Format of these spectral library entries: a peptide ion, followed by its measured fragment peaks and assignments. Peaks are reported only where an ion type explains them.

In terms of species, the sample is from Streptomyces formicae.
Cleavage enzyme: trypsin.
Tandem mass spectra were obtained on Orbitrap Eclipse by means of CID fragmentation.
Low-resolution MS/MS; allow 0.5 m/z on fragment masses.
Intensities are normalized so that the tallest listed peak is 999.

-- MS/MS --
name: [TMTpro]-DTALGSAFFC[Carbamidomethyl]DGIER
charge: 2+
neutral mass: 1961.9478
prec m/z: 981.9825
  peak_mz Intensity annotation
    420.3       367        b1
    474.3       999        y4
    475.2       324 y4 isotope
    521.3       150        b2
    592.4       298        b3
    593.4       127 b3 isotope
    705.4       391        b4
    706.4       163 b4 isotope
    749.4       121        y6
    762.5       142        b5
    849.5       112        b6
    896.4        98        y7
    920.6       154        b7
   1043.6       190        y8
   1067.6       182        b8
   1068.6       153 b8 isotope
   1114.5        83        y9
   1214.6       150        b9
   1258.6       229       y11
   1371.6       105       y12
   1472.7       121   b11-NH3
   1489.7       428       b11
Posterior probability: 0.99

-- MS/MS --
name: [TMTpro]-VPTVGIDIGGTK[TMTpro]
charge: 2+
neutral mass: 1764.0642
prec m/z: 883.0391
  peak_mz Intensity annotation
    376.3        94        a1
    404.3       338        b1
    405.3        15 b1 isotope
    451.3        55        y1
    552.3        16        y2
    609.4        28        y3
    666.4       122        y4
    681.4        60     y11++
    701.5        65        b4
    758.5        32        b5
    779.5       179        y5
    780.4        24 y5 isotope
    871.5        28        b6
    874.1        57 precursor-H2O++
    894.5        83        y6
    986.7       158        b7
    987.5        22 b7 isotope
   1064.7       145        y8
   1065.6        21 y8 isotope
   1099.7        80        b8
   1156.7        23        b9
   1314.7        36       b11
   1343.8        59   y11-H2O
   1361.9       999       y11
   1362.8       171 y11 isotope
Posterior probability: 0.99

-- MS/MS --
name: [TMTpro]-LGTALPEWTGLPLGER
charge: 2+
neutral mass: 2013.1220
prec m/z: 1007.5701
  peak_mz Intensity annotation
    418.3        97        b1
    475.3        53        b2
    571.3       111        y5
    576.4        78        b3
    629.4        35    b4-H2O
    647.4       235        b4
    648.4       125 b4 isotope
    732.5        61        a5
    741.5        53        y7
    760.5       499        b5
    761.5       260 b5 isotope
    842.5        37        y8
    986.6        56        b7
   1028.6        95        y9
   1254.7       463       y11
   1255.7       999    b9-H2O
   1256.6       103 b9-H2O isotope
   1367.8        99       y12
   1438.8        53       y13
   1443.9        94       b11
   1540.9        69       b12
   1579.9        35   y15-NH3
   1596.9        75       y15
Posterior probability: 0.99

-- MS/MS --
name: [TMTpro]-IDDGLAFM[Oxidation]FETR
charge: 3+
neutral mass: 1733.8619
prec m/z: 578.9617
  peak_mz Intensity annotation
    276.2       361        y2
    350.2       144      y5++
    405.2       244        y3
    423.7       641      y6++
    445.2       927      b6++
    459.2       804      y7++
    518.8       535      b7++
    533.3       104        b2
    534.3       147    y4-H2O
    544.3       120      y9++
    552.3       838        y4
    592.3       294      b8++
    699.4       643        y5
    700.4       359 y5 isotope
    705.4       999        b4
    706.4       473 b4 isotope
    730.4       169     b10++
    781.4       194     b11++
    818.5       901        b5
    846.4       886        y6
    889.5       923        b6
    890.5       531 b6 isotope
    917.5       412        y7
   1036.6       128        b7
Posterior probability: 0.99

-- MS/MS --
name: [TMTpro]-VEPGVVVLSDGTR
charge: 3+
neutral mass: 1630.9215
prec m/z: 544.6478
  peak_mz Intensity annotation
    423.7       185      y8++
    443.2       623      b6++
    448.2       222        y4
    492.8       999      b7++
    518.2       174    y5-NH3
    535.3       652        y5
    549.3       105      b8++
    592.9       298      b9++
    648.3       323        y6
    687.4       285        b4
    729.5       147     b12++
    747.4       221        y7
    786.5       227        b5
    846.5       108        y8
    885.6       101        b6
Posterior probability: 0.99